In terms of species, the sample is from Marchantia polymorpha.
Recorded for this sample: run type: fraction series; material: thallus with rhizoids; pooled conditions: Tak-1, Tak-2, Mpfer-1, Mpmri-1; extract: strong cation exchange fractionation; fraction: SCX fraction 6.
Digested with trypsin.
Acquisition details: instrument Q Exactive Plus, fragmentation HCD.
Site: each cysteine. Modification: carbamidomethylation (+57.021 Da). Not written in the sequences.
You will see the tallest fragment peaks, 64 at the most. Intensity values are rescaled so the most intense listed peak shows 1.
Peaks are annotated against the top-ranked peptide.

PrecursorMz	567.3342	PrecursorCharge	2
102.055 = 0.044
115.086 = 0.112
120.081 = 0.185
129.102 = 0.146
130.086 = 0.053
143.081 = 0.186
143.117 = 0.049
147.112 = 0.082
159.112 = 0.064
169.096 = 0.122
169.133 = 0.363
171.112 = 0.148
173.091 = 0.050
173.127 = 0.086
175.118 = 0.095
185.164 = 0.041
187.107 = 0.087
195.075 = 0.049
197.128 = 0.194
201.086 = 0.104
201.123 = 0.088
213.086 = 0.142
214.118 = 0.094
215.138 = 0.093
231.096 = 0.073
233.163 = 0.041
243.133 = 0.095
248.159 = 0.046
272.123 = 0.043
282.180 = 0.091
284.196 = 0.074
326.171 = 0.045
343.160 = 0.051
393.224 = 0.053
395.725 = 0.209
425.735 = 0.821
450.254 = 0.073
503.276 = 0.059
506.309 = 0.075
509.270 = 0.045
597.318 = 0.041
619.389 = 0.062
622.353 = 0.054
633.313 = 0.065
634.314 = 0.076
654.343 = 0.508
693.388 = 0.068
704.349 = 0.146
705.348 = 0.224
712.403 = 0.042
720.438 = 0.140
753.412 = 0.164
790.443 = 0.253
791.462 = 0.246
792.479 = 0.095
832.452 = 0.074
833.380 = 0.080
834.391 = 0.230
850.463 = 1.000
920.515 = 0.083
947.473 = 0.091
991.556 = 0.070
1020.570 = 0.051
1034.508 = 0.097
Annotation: 120.081 -> imm(F), 129.102 -> y1-18, 130.086 -> y1-17, 143.117 -> a2, 147.112 -> y1, 171.112 -> b2, 248.159 -> y2, 284.196 -> b3, 425.735 -> y8^2+, 450.254 -> y4, 597.318 -> y5, 654.343 -> y6, 753.412 -> y7, 832.452 -> y8-18, 850.463 -> y8, 1020.570 -> y10
Best candidate: LGIPVGFTTTK (prob. 99%)
PTMs: none; Precursor error: +4.1 ppm; Explained intensity: 41%; Bond coverage: 9 of 10; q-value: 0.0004; Organism: Marchantia polymorpha